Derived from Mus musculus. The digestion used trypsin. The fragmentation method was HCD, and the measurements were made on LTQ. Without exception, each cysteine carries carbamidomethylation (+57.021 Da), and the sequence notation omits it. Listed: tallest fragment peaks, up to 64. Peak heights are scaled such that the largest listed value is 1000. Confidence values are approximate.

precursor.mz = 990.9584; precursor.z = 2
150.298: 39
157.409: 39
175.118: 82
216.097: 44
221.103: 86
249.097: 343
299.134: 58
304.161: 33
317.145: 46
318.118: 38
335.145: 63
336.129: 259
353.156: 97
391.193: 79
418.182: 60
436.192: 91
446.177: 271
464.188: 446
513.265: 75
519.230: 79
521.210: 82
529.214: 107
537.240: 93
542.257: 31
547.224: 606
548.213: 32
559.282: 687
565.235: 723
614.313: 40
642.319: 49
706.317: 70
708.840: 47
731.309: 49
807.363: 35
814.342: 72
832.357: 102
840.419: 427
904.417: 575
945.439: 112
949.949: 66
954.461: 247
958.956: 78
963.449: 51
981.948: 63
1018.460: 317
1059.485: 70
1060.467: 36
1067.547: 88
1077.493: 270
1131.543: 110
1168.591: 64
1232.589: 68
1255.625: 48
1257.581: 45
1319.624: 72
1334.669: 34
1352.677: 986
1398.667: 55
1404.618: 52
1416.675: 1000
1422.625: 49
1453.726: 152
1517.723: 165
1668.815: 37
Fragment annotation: 175.118 [y1 +R]; 304.161 [y2 +E]; 391.193 [y3 +S]; 559.282 [y5 +PA]; 706.317 [y6 +M[+15.9949]]; 807.363 [y7 +T]; 904.417 [y8 +P]; 1018.460 [y9 +N]; 1131.543 [y10 +L]; 1232.589 [y11 +T]; 1319.624 [y12 +S]; 1416.675 [y13 +P]; 708.840 [y13^2]; 1517.723 [y14 +T]; 249.097 [b2 +[-17.0265]-QH]; 336.129 [b3 +S]; 464.188 [b4 +Q]; 565.235 [b5 +T]; 963.449 [b9]; 1077.493 [b10 +N]; 1422.625 [b13 +PTM[+15.9949]]; 542.257 [y5-17]; 642.319 [y6-64]; 840.419 [y8-64]; 954.461 [y9-64]; 1067.547 [y10-64]; 1168.591 [y11-64]; 1255.625 [y12-64]; 1352.677 [y13-64]; 1398.667 [y13-18]; 1453.726 [y14-64]; 1668.815 [y16-64]; 318.118 [b3-18]; 446.177 [b4-18]; 547.224 [b5-18]; 548.213 [b5-17]; 731.309 [b7-18]; 832.357 [b8-18]; 945.439 [b9-18]; 1059.485 [b10-18]; 1060.467 [b10-17]; 1257.581 [b12-18]; 1404.618 [b13-18]; 221.103 [a2]; 436.192 [a4]; 537.240 [a5]; 958.956 [prec-64^2]; 981.948 [prec-18^2]; 216.097 [SQ internal]; 299.134 [SQT-18 internal]; 317.145 [SQT internal]; 335.145 [HSQ-18 internal]; 353.156 [HSQ internal]; 513.265 [PSTLN internal]
Best hit: [-17.0265]-QHSQTPSTLNPTM[+15.9949]PASER [very high, 99%]
Molecular formula: C81H129N25O31S
Calculated monoisotopic mass: 1979.9007 Da
Error: +0.8 ppm
Matched intensity: 94%
Backbone bonds with an ion: 15 of 17
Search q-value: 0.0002
Protein's organism: Mus musculus
Neutral mass: 1979.902 Da